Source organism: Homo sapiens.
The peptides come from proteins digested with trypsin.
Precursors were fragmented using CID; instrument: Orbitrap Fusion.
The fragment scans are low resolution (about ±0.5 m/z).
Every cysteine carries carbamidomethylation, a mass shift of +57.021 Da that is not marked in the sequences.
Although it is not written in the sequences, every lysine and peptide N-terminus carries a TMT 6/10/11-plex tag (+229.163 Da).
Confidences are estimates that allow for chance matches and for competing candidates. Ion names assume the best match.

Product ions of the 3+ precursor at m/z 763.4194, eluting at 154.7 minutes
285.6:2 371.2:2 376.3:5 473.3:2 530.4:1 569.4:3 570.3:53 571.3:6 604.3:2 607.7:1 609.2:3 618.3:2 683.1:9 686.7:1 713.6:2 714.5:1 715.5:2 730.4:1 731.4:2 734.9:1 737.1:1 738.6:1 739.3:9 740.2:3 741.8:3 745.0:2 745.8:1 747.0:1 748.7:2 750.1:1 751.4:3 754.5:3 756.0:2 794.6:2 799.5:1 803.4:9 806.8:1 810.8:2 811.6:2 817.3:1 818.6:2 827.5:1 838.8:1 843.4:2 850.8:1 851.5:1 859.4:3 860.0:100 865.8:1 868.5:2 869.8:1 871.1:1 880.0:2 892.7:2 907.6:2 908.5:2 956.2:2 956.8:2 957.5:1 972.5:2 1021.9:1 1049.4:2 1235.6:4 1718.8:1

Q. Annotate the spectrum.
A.
376.3,y1 +K
570.3,y3 +PP
811.6,y5 +QL
1049.4,b7
1235.6,b9 +SV
683.1,b10++ +E
739.3,b11++ +L
860.0,b13++ +QL
908.5,b14++ +P
956.8,b15++ +P
609.2,b9-H2O++
803.4,b5 or b12++
571.3,y3 M+1

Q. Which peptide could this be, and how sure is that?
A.
1. PSDNCVFSVELQLPPK (prob. 99%)